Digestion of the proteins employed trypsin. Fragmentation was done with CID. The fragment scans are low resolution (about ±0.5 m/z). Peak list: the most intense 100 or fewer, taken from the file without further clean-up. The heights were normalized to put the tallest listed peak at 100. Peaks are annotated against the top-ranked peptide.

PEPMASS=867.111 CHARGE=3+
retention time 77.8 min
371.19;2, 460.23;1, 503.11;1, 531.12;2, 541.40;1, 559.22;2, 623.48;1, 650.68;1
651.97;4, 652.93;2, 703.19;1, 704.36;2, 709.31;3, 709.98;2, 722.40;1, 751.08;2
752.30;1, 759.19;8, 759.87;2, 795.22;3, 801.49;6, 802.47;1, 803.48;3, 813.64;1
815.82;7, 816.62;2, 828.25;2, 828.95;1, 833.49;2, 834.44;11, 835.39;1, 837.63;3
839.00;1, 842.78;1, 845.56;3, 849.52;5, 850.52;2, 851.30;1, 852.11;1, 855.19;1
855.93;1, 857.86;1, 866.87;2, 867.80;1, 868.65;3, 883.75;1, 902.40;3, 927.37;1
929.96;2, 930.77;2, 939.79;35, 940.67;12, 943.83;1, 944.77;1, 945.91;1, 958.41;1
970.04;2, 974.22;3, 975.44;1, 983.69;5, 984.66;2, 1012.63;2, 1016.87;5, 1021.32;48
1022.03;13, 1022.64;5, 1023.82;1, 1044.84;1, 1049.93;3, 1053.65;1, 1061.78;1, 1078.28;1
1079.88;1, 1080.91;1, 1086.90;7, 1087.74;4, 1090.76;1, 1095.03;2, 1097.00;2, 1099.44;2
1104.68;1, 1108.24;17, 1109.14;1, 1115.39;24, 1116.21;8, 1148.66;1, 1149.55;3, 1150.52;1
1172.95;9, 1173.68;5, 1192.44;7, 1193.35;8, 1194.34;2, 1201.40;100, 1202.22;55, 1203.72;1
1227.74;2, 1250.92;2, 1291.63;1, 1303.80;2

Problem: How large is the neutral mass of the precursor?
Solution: The neutral mass is 2598.311 Da, from (m/z − 1.00728) × 3.

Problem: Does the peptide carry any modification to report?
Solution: The answer is no.

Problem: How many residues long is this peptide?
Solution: 23 amino acid residues.

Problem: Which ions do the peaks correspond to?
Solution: 849.52 (y7); 651.97 (y11^2); 709.31 (y12^2); 759.19 (y13^2); 939.79 (y16^2); 1021.32 (y17^2); 1086.90 (y18^2); 1115.39 (y19^2); 1172.95 (y20^2); 1201.40 (y21^2); 1250.92 (y22^2); 834.44 (y22^3); 559.22 (b6); 850.52 (y7+i)

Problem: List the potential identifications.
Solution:
- VVGDGMYFTIVDVVVRPEYQGQK	99%